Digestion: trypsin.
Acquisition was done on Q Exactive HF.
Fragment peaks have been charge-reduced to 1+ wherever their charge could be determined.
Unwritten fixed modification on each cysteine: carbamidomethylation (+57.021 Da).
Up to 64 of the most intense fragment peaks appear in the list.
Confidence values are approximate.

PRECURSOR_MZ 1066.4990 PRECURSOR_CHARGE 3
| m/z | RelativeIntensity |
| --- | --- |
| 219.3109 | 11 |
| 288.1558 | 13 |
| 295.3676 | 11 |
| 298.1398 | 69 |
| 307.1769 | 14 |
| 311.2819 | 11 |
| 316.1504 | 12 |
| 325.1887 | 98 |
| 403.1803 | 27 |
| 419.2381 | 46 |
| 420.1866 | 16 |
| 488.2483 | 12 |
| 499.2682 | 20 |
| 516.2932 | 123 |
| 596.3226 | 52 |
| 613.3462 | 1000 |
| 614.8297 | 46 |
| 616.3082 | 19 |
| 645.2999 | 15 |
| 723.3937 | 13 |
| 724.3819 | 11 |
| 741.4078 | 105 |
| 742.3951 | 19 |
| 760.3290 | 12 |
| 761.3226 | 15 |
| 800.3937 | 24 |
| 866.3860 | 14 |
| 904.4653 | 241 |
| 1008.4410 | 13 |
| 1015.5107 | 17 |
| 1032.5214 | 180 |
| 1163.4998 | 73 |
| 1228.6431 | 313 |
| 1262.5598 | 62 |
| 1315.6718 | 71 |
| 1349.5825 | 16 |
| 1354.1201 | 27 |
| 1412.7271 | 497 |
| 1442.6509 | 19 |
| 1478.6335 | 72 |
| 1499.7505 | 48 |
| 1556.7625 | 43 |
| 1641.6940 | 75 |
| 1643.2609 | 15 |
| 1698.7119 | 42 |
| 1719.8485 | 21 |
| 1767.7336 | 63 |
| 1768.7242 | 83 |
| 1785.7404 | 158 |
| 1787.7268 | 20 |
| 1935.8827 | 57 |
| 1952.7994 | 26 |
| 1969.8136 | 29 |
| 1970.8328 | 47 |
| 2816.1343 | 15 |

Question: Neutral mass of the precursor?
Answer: Multiplying (m/z − 1.00728) by 3 gives a neutral mass of 3196.475 Da.

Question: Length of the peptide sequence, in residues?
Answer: 29 amino acid residues.

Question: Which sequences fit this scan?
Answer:
1) DSISSQASSYHVSEYGSPSPVQYQPPPFR - 99%

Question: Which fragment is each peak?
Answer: {"y3": 419.2381, "y4": 516.2932, "y5": 613.3462, "y5 2+": 307.1769, "y6": 741.4078, "y7": 904.4653, "y8": 1032.5214, "y10": 1228.6431, "y10 2+": 614.8297, "y11": 1315.6718, "y12": 1412.7271, "y13": 1499.7505, "y14": 1556.7625, "y15": 1719.8485, "b3": 316.1504, "b4": 403.1803, "b11": 1163.4998, "b12": 1262.5598, "b13": 1349.5825, "b14": 1478.6335, "b15": 1641.6940, "b16": 1698.7119, "b17": 1785.7404, "b19": 1969.8136, "y4-NH3": 499.2682, "y5-NH3": 596.3226, "y6-NH3": 724.3819, "y8-NH3": 1015.5107, "b3-H2O": 298.1398, "b10-H2O": 1008.4410, "b17-H2O": 1767.7336, "b17-NH3": 1768.7242, "b19-NH3": 1952.7994, "a3": 288.1558, "internal QYQ": 420.1866, "internal PVQY": 488.2483, "internal PVQYQ": 616.3082, "b19 13C": 1970.8328}

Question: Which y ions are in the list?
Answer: y3, y4, y5, y6, y7, y8, y10, y11, y12, y13, y14 and y15.

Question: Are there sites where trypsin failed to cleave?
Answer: Zero.

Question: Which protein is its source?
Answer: Velvet domain-containing protein (BJF96_g8878, A0AA45AHQ6), residues 59 to 87.